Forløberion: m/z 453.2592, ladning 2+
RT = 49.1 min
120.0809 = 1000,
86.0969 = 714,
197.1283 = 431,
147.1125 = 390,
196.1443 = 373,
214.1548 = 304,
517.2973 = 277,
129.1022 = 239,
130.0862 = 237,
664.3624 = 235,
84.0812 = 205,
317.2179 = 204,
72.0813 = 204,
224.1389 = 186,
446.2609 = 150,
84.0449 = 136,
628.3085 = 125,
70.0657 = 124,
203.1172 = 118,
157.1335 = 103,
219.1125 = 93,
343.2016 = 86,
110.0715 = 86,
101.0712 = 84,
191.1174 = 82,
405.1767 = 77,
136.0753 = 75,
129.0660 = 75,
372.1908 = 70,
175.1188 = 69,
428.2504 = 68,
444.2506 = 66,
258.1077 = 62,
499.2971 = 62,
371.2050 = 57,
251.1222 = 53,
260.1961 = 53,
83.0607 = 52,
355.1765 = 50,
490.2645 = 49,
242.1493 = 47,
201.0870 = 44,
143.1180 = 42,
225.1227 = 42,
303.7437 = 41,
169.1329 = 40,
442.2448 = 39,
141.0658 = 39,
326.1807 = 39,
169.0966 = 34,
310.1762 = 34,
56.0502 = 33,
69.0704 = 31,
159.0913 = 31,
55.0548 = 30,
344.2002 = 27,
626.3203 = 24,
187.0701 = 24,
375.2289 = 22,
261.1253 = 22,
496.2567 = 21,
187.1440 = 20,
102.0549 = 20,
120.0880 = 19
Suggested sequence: QLFAEGIK
Confidence: 99%
Other contenders: none in contention
Modifications: none
Intensity explained: 68%
Precursor neutral mass: 904.504 Da
Residues whose order the peaks leave open: Q1-L2
Fragment assignments: y1+ 147.11; y2+ 260.20; y3+ 317.22; y4+ 446.26; y5+ 517.30; y6+ 664.36; b2+ 242.15; y1-H2O+ 129.10; y1-NH3+ 130.09; y4-H2O+ 428.25; b2-H2O+ 224.14; b2-NH3+ 225.12; b3-H2O+ 371.21; b3-NH3+ 372.19; b4-H2O+ 442.24; b6-H2O+ 628.31; a1+ 101.07; a2+ 214.15; precursor-H2O++ 444.25; internal-EG 187.07; internal-FA-CO 191.12; internal-AE 201.09; internal-FA 219.11; internal-AEG 258.11; internal-FAEG 405.18; imm E-H2O 84.04; imm K-NH3 84.08; imm L/I 86.10; imm E 102.05; imm F 120.08

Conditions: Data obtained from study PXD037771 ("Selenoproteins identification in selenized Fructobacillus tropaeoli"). In terms of species, the sample is from Fructobacillus tropaeoli. Recorded for this sample: strain: CRL 2034; material: cell-free extract; medium: MRSf; time: 24 h growth; extract: size-exclusion chromatography selenium peak fraction, trypsin digest. Proteolysis was carried out with trypsin. Spectra were acquired by HCD fragmentation; the instrument was Q Exactive HF.